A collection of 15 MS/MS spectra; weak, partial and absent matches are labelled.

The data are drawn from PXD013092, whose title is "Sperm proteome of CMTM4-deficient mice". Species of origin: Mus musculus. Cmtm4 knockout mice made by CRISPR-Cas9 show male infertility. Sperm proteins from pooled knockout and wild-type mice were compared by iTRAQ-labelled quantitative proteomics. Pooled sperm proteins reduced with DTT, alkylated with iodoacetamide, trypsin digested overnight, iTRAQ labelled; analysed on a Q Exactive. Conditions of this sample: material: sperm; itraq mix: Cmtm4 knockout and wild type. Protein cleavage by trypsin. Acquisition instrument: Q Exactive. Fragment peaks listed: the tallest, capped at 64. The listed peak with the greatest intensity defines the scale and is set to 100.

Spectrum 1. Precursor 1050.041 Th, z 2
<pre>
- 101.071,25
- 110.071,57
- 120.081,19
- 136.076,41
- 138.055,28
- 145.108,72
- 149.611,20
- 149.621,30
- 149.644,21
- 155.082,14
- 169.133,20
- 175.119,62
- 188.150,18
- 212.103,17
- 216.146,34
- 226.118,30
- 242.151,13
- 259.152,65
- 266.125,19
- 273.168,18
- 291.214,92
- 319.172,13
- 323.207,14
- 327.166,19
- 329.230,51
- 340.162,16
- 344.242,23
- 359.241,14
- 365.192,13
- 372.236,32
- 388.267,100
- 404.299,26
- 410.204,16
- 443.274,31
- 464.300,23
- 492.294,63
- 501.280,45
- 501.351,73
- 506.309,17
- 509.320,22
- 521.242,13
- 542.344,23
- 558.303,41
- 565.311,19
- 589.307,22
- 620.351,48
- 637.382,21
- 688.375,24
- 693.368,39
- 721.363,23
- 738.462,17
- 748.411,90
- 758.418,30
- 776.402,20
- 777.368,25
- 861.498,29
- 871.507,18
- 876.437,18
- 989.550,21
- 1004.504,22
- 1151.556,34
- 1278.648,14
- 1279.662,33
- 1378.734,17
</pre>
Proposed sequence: [+144.1021]-NLEGYVGFANLPNQVYR at M+1 (confidence 35%); alternatively [+144.1021]-NLEGYVGFAN[+0.9840]LPNQVYR (confidence 30%); alternatively [+144.1021]-NLEGYVGFANLPN[+0.9840]QVYR (confidence 15%)
Protein match: Septin-7 (Septin7, O55131)
Annotation for the first candidate: Imm-Q = 101.071; Imm-F = 120.081; Imm-Y = 136.076; cleaved tag = 145.108; y1 = 175.119; b1 = 259.152; internal PNQ = 340.162; a2 = 344.242; b2 = 372.236; b3 = 501.280; b4 = 558.303; y4 = 565.311; a5 = 693.368; b5 = 721.363; y6 = 776.402; y11 = 1278.648; y11 iso1 = 1279.662

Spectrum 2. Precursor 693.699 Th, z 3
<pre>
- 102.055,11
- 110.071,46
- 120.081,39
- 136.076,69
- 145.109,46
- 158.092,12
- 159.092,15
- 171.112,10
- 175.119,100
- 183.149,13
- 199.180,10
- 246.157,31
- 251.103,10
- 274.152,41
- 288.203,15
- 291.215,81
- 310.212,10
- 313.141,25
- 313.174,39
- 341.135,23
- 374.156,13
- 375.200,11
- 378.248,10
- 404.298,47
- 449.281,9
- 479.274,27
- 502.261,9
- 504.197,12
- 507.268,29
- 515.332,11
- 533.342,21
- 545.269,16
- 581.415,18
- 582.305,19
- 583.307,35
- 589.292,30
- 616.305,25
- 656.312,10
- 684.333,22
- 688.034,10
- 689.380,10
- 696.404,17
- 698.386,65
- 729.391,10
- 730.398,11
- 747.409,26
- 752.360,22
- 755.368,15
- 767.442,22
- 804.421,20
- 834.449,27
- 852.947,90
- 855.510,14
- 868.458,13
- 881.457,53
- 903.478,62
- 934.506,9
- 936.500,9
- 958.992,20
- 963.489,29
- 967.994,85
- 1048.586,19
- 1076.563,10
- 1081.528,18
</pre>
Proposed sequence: no peptide assigned

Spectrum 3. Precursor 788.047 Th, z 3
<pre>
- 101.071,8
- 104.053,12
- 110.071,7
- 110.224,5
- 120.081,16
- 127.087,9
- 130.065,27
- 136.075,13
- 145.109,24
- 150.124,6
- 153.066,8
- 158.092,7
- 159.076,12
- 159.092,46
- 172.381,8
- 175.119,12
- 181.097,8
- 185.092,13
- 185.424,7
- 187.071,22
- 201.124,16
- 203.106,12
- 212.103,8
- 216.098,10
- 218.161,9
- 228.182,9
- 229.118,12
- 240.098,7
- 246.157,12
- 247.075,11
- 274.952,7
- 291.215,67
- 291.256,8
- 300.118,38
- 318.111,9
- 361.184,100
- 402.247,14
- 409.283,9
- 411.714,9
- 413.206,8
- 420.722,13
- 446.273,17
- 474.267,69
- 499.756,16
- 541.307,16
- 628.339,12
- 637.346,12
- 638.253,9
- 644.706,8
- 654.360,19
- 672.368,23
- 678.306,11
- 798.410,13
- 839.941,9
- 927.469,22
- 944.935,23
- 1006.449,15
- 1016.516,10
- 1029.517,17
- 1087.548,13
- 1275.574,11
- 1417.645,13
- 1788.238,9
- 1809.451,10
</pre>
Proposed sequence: [+144.1021]-TDLPTWSAAMDAGLESMQK[+144.1021] with a sodium ion in place of a proton (+21.982 Da) (unlocalised) (confidence 90%)
Protein match: Triokinase/FMN cyclase (Tkfc, Q8VC30)
Annotation: Imm-Q = 101.071; Imm-M = 104.053; cleaved tag = 145.109; internal SA = 159.076; Imm-W = 159.092; internal DL-CO = 201.124; a1 = 218.161; internal DL = 229.118; b1 = 246.157; y1 = 291.215; b2 = 361.184; y2-NH3 = 402.247; a3 = 446.273; b3 = 474.267; y4 = 637.346; b5-H2O = 654.360; b5 = 672.368; b7-H2O = 927.469; y16^2 = 944.935; b8 = 1016.516; b9 = 1087.548; y10 = 1275.574; y12 = 1417.645

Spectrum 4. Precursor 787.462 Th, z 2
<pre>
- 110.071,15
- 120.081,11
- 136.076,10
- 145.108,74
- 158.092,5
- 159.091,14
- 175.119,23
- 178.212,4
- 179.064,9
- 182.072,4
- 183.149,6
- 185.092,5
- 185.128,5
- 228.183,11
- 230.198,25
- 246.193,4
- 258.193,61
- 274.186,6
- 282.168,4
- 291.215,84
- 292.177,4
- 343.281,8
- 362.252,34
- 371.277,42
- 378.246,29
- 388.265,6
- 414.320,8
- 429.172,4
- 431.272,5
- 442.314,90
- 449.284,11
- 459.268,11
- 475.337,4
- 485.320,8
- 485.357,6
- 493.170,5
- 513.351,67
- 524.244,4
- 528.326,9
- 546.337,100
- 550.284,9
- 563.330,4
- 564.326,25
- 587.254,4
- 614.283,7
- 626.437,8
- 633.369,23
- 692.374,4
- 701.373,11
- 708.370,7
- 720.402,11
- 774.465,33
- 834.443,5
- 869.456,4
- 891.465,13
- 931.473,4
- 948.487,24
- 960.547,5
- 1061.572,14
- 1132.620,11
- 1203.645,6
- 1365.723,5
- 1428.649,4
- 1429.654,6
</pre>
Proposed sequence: [+144.1021]-LLAALGGNSSPSAK[+144.1021] (confidence 99%)
Chemical formula: C63[13C]6H120N18[15N]2O21 | Bonds covered: 13 of 13
Annotation: cleaved tag = 145.108; internal SP = 185.092; internal LA = 185.128; a1 = 230.198; b1 = 258.193; y1-NH3 = 274.186; y1 = 291.215; a2 = 343.281; y2 = 362.252; b2 = 371.277; a3 = 414.320; y3-H2O = 431.272; b3 = 442.314; y3 = 449.284; a4 = 485.357; b4 = 513.351; y4-H2O = 528.326; y4 = 546.337; b5 = 626.437; y5 = 633.369; y6 = 720.402; y7 = 834.443; y8 = 891.465; y9 = 948.487; y10 = 1061.572; y12 = 1203.645

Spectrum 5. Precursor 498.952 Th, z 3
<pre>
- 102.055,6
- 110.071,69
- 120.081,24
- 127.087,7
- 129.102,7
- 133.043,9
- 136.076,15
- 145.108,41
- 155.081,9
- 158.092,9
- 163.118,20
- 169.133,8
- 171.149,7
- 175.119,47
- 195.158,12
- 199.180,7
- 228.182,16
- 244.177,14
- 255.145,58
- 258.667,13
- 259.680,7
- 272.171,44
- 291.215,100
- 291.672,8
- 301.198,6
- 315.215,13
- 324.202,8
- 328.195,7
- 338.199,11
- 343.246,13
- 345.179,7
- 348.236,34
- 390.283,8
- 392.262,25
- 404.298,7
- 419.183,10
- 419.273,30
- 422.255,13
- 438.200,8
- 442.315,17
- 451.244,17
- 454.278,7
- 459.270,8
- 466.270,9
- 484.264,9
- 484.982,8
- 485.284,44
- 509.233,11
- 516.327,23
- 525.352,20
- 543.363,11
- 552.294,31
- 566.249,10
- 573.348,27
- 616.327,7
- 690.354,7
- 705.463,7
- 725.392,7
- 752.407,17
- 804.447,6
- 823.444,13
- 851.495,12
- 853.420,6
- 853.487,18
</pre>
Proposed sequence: [+144.1021]-GLP[+15.9949]GPP[+15.9949]GAVGPAGK[+144.1021] (confidence 70%)
Annotation: cleaved tag = 145.108; y4^2 = 258.667; y1 = 291.215; b2 = 315.215; y6-NH3^2 = 328.195; y2 = 348.236; y3 = 419.273; internal P[+15.9949]GPP[+15.9949]G = 438.200; b4 = 485.284; internal P[+15.9949]GPP[+15.9949]GA = 509.233; y4 = 516.327; y5 = 573.348; b7 = 752.407; b8 = 823.444

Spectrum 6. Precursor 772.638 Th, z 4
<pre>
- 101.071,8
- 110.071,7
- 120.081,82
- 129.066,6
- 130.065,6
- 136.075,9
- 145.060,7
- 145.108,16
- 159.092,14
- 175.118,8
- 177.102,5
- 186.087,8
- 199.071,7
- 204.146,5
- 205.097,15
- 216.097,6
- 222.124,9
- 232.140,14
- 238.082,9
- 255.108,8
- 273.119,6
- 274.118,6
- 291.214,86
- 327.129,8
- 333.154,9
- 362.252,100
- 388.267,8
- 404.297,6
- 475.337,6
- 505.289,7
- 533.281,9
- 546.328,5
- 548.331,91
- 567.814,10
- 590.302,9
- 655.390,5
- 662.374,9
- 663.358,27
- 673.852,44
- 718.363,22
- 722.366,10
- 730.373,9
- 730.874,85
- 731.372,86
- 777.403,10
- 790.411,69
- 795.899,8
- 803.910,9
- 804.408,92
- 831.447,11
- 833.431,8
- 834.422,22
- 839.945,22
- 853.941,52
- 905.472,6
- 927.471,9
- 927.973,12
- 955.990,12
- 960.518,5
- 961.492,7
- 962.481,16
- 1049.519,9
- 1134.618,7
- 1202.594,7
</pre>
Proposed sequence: [+144.1021]-SGPFGQIFRPDNFVFGQSGAGNN[+0.9840]WAK[+144.1021] (confidence 85%); alternatively [+144.1021]-SGPFGQIFRPDNFVFGQSGAGN[+0.9840]NWAK[+144.1021] (confidence 10%)
Same sequence; the site is what is uncertain.
Chemical formula: C136[13C]6H203N37[15N]2O39 | Bonds covered: 20 of 25
Annotation for the first candidate: Imm-Q = 101.071; Imm-F = 120.081; internal GA = 129.066; internal SG = 145.060; cleaved tag = 145.108; Imm-W = 159.092; internal FG-CO = 177.102; internal GQ = 186.087; a1 = 204.146; internal FG = 205.097; internal QS = 216.097; b1 = 232.140; internal GQS-H2O = 255.108; internal GQS = 273.119; y1 = 291.214; internal PDN = 327.129; internal FGQ = 333.154; y2 = 362.252; a4 = 505.289; b4 = 533.281; y3 = 548.331; b9^2 = 567.814; b5 = 590.302; y4 = 663.358; b11^2 = 673.852; b6 = 718.363; b12-NH3^2 = 722.366; b12^2 = 730.874; b12^2 iso1 = 731.372; y5 = 777.403; b13-NH3^2 = 795.899; b13^2 = 804.408; b7 = 831.447; y6 = 834.422; b14^2 = 853.941; b15^2 = 927.471; b15^2 iso1 = 927.973; b16^2 = 955.990; b8-NH3 = 961.492; y8 = 962.481; y9 = 1049.519; b9 = 1134.618

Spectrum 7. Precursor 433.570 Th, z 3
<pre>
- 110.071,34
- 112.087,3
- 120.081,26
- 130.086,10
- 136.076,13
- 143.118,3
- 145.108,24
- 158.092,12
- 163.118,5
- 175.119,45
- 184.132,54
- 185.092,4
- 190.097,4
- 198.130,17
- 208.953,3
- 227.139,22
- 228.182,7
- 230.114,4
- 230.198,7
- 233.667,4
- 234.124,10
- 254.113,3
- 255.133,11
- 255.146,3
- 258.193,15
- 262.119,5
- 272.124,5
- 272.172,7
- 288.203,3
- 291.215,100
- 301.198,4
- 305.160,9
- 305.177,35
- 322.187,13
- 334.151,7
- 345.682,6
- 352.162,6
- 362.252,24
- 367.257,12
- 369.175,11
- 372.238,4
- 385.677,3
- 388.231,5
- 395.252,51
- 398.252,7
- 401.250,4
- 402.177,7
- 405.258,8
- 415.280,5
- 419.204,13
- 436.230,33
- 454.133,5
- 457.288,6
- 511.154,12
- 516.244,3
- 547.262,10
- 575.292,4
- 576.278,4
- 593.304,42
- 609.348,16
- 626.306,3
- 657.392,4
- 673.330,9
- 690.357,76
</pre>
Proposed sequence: no reliable match

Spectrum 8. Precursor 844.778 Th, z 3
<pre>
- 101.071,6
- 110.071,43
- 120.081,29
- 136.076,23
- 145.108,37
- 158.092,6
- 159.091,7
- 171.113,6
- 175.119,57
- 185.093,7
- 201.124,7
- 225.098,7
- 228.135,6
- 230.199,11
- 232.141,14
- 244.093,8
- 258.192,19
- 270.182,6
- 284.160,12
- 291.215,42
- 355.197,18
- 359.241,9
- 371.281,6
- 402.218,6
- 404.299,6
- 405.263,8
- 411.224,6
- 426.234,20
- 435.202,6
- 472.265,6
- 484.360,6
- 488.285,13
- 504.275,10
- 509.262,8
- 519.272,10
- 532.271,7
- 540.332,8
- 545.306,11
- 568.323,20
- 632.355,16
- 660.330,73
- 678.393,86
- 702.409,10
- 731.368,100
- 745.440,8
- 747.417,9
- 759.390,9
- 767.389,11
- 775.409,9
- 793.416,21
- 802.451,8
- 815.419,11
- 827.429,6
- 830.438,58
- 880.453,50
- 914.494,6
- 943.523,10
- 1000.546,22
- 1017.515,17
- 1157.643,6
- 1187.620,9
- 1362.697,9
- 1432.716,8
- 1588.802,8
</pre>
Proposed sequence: [+144.1021]-ITEGDAVIGVASSGLHSN[+0.9840]GFSLVR at M+1 (confidence 90%)
Chemical formula: C107[13C]3H179N30[15N]O37 | Bonds covered: 16 of 23 | Protein match: Trifunctional purine biosynthetic protein adenosine-3 (Gart, Q64737)
Annotation: Imm-H = 110.071; Imm-F = 120.081; cleaved tag = 145.108; y1-NH3 = 158.092; internal AV = 171.113; y1 = 175.119; internal SL = 201.124; internal HS = 225.098; internal GVA = 228.135; a1 = 230.199; internal GDA = 244.093; b1 = 258.192; internal VIG = 270.182; b2 = 359.241; b3 = 488.285; y9^2 = 509.262; b4 = 545.306; b5 = 660.330; y6 = 678.393; b6 = 731.368; y7-H2O = 775.409; y7 = 793.416; b7 = 830.438; y8 = 880.453; b8 = 943.523; b9 = 1000.546; y9 = 1017.515; y11 = 1187.620; y14 = 1432.716; y16 = 1588.802

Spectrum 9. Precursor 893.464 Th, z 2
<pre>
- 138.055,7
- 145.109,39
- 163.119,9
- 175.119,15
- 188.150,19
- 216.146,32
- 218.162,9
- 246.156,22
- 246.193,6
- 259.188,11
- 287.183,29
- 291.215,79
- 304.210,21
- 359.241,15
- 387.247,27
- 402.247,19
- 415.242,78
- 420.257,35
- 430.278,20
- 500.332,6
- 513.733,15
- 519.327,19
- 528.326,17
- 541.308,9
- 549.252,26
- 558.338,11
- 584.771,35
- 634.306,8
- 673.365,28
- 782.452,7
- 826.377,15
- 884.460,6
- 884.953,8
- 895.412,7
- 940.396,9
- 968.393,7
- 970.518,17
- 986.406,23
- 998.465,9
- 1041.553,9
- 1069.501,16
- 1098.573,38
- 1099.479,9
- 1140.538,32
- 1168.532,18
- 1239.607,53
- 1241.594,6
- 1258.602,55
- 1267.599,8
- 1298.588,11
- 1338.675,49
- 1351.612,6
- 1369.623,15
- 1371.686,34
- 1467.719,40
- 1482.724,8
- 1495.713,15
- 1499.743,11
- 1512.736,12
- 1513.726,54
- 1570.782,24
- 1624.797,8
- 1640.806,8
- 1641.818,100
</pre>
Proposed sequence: none found

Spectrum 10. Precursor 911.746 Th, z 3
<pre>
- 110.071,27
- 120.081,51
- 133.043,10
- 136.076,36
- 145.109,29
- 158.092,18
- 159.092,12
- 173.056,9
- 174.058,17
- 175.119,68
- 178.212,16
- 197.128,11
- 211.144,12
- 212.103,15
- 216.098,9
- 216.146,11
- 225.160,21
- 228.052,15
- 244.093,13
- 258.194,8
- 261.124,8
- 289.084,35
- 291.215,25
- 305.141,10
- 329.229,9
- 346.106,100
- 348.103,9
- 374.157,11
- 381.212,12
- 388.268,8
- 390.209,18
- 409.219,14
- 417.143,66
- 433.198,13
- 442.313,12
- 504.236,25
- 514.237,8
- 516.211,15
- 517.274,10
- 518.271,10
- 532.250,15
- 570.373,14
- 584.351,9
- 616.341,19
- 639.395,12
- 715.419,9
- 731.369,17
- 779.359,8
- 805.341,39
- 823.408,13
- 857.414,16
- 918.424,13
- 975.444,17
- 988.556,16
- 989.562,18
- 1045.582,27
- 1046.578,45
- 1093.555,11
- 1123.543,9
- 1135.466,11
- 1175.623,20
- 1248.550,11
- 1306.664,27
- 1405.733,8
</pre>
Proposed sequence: [+144.1021]-C[+57.0215]QAWDLGTNFFLC[+57.0215]EDDVVNER at M+1 (confidence 98%)
Chemical formula: C115[13C]3H174N31[15N]O39S2 | Bonds covered: 12 of 20 | Protein match: Ubiquitin-like modifier-activating enzyme 6 (Uba6, Q8C7R4)
Annotation: Imm-F = 120.081; Imm-C(cam) = 133.043; cleaved tag = 145.109; y1-NH3 = 158.092; Imm-W = 159.092; y1 = 175.119; b1 = 305.141; b2 = 433.198; b3 = 504.236; y4 = 517.274; y5 = 616.341; y6 = 731.369; b5 = 805.341; b6 = 918.424; b7 = 975.444; y9 = 1135.466; y10 = 1248.550

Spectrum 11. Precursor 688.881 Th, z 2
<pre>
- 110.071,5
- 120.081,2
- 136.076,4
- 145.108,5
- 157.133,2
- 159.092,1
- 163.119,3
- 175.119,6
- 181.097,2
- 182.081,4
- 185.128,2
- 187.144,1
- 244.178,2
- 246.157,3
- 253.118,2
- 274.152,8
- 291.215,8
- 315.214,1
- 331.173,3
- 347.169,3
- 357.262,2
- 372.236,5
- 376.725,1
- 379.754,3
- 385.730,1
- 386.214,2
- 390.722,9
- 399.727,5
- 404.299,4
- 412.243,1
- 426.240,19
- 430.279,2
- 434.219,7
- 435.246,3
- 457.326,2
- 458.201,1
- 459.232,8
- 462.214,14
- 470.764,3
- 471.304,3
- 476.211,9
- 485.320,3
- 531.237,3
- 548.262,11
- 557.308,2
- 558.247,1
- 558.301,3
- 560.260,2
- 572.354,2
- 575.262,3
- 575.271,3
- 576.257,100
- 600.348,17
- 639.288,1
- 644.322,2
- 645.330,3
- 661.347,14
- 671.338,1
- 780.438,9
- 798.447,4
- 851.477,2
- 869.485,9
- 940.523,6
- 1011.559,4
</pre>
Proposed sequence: [+144.1021]-VINEPTAAALAY (confidence 99%)
Chemical formula: C60[13C]3H101N14[15N]O19 | Bonds covered: 10 of 11 | Protein match: Stress-70 protein, mitochondrial (Hspa9, P38647)
Annotation: Imm-Y = 136.076; cleaved tag = 145.108; y1 = 182.081; b1 = 244.178; y2 = 253.118; b2 = 357.262; b3 = 471.304; a4 = 572.354; b4 = 600.348; b6-H2O = 780.438; b6 = 798.447; b7-H2O = 851.477; b7 = 869.485; b8 = 940.523; b9 = 1011.559

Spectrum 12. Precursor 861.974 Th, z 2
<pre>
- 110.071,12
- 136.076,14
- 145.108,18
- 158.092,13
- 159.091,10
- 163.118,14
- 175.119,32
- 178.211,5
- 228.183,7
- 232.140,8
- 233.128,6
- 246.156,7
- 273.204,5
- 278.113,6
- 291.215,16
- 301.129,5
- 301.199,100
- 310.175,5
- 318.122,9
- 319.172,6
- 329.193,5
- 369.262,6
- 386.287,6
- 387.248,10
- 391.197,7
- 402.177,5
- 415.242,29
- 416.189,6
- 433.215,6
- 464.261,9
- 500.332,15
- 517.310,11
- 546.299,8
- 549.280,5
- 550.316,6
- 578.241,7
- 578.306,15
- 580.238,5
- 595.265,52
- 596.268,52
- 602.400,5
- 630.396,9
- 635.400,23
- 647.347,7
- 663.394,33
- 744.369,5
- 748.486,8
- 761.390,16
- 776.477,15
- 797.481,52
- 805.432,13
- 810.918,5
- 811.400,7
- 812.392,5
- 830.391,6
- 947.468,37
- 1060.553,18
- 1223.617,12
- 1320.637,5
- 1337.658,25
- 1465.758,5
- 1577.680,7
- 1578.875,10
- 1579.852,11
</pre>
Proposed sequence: LK[+144.1021]NYIWNTLNSGR (confidence 99%)
Chemical formula: C75[13C]3H123N22[15N]O21 | Bonds covered: 12 of 12 | Protein match: Citrate synthase (Csl, Q80X68)
Annotation: Imm-Y = 136.076; cleaved tag = 145.108; y1-NH3 = 158.092; Imm-W = 159.091; y1 = 175.119; y2 = 232.140; y3 = 319.172; b2-NH3 = 369.262; b2 = 386.287; internal NYI = 391.197; internal WNT = 402.177; y4-NH3 = 416.189; y4 = 433.215; b3 = 500.332; y5 = 546.299; a4 = 635.400; y6 = 647.347; b4 = 663.394; y7-NH3 = 744.369; a5 = 748.486; y7 = 761.390; b5 = 776.477; y12^2 = 805.432; y8 = 947.468; y9 = 1060.553; y10 = 1223.617; y11-NH3 = 1320.637; y11 = 1337.658

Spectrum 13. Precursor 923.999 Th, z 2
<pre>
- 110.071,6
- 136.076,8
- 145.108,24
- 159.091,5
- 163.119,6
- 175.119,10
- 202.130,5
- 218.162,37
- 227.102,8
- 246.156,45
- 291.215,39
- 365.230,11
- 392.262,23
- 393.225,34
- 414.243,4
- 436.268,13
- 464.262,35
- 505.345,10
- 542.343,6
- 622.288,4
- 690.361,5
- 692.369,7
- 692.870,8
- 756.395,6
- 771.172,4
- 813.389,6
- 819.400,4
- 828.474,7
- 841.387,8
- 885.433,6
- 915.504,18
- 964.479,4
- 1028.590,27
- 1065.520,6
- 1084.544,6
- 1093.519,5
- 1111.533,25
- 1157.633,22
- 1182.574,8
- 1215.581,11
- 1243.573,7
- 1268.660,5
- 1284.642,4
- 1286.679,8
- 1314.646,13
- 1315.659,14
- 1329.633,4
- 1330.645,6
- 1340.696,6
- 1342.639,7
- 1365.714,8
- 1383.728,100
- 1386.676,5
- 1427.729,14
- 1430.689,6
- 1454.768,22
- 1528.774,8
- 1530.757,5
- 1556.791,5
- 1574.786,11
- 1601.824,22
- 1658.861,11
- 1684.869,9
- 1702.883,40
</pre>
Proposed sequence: unassigned

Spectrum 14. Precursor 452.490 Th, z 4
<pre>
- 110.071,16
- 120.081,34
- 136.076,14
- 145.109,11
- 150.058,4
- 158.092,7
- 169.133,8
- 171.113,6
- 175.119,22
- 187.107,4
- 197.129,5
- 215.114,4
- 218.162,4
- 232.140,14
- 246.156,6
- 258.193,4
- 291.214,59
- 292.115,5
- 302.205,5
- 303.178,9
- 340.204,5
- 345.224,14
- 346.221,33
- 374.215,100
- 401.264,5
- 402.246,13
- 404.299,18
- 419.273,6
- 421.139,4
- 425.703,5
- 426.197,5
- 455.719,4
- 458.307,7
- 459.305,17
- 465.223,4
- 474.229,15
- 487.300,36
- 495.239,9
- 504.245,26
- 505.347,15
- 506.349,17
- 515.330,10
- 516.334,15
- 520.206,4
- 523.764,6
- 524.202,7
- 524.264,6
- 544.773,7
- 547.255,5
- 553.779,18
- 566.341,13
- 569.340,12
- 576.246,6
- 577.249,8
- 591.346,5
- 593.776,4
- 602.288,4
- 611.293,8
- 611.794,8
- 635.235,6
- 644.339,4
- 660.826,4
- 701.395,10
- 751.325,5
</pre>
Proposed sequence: [+144.1021]-TGAIVDVPVGEELLGR and a calcium ion in place of two protons (+37.947 Da), position not fixed by the fragments (confidence 90%)
Protein match: ATP synthase F(1) complex subunit alpha, mitochondrial (Atp5f1a, Q03265)
Annotation: cleaved tag = 145.109; y1-NH3 = 158.092; internal VP-CO = 169.133; internal LG = 171.113; y1 = 175.119; internal VP = 197.129; y2-NH3 = 215.114; a1 = 218.162; y2 = 232.140; b1 = 246.156; b2 = 303.178; y3 = 345.224; a3 = 346.221; b3 = 374.215; internal PVGE[+37.9469] = 421.139; y8^2 = 455.719; y4 = 458.307; a4 = 459.305; b4 = 487.300; y9-H2O^2 = 495.239; y9^2 = 504.245; y10-H2O^2 = 544.773; y10^2 = 553.779; y5-H2O = 569.340; y11-H2O^2 = 602.288; y11^2 = 611.293; y11^2 iso1 = 611.794; y12^2 = 660.826; b6 = 701.395

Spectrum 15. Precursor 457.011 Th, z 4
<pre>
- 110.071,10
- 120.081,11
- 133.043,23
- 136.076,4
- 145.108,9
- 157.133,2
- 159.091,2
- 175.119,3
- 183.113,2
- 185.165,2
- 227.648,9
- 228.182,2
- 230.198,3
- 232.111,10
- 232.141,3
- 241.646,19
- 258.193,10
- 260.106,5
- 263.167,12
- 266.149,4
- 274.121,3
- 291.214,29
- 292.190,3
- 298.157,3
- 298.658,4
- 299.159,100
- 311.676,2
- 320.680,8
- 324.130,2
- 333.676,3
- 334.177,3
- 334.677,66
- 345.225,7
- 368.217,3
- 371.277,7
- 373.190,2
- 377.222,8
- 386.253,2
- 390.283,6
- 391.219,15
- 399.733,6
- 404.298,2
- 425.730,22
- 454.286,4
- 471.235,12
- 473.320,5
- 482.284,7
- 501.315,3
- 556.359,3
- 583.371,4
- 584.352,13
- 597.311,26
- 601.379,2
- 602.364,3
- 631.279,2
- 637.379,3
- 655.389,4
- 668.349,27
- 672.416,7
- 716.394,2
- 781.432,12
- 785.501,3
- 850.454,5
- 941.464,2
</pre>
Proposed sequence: [+144.1021]-SLHDALC[+57.0215]VLAQT[-18.0106]VK[+144.1021] (confidence 90%)
Chemical formula: C75[13C]6H137N21[15N]2O22S | Bonds covered: 13 of 13 | Protein match: T-complex protein 1 subunit beta (Cct2, P80314)
Annotation: Imm-H = 110.071; Imm-C(cam) = 133.043; cleaved tag = 145.108; internal T[-18.0106]V = 183.113; internal C[+57.0215]V-CO = 232.111; b1 = 232.141; b3^2 = 241.646; internal C[+57.0215]V = 260.106; internal LC[+57.0215] = 274.121; y1 = 291.214; y4-H2O^2 = 292.190; b4^2 = 299.159; internal HDA = 324.130; b5^2 = 334.677; b2 = 345.225; internal LC[+57.0215]V = 373.190; y2 = 390.283; b6^2 = 391.219; a3 = 454.286; b7^2 = 471.235; y3 = 473.320; b3 = 482.284; y4-H2O = 583.371; y4-NH3 = 584.352; b4 = 597.311; y4 = 601.379; y5-NH3 = 655.389; b5 = 668.349; y5 = 672.416; b6 = 781.432; y6 = 785.501; b7 = 941.464